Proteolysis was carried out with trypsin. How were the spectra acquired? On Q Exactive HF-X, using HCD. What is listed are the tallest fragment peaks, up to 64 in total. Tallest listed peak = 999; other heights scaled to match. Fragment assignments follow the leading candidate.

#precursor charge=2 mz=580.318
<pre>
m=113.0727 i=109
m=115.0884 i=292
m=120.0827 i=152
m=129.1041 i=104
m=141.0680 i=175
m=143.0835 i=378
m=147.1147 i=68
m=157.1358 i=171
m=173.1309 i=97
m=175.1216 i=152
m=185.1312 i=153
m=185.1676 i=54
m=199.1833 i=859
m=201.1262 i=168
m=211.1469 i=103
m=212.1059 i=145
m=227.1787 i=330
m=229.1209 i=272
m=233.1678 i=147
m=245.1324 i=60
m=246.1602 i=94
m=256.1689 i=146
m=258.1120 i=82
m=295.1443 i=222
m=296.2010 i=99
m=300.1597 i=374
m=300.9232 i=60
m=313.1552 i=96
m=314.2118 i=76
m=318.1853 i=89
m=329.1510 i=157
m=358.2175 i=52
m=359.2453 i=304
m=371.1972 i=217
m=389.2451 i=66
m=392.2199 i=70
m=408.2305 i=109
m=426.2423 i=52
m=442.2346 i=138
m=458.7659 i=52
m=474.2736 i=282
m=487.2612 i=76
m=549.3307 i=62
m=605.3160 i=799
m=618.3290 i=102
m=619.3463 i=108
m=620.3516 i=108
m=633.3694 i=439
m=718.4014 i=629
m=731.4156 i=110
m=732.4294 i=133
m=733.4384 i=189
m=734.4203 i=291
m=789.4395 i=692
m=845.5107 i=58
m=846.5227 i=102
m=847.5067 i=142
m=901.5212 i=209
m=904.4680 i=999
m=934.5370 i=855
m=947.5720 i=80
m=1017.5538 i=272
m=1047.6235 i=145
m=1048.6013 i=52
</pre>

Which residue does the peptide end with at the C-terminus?
It is arginine (R).

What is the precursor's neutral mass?
1158.621 Da = 2 × (m/z − 1.00728).

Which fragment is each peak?
mz,ion
175.1216,y1
246.1602,y2
359.2453,y3
474.2736,y4
605.3160,y5
718.4014,y6
789.4395,y7
904.4680,y8
1017.5538,y9
143.0835,b2
256.1689,b3
371.1972,b4
442.2346,b5
115.0884,a2
157.1358,AL-CO internal
185.1312,AL internal
201.1262,LD-CO internal
229.1209,LD internal
300.1597,ALD internal

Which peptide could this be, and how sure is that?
{"AALDALMDIAR": "99%"}

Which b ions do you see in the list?
b2, b3, b4 and b5.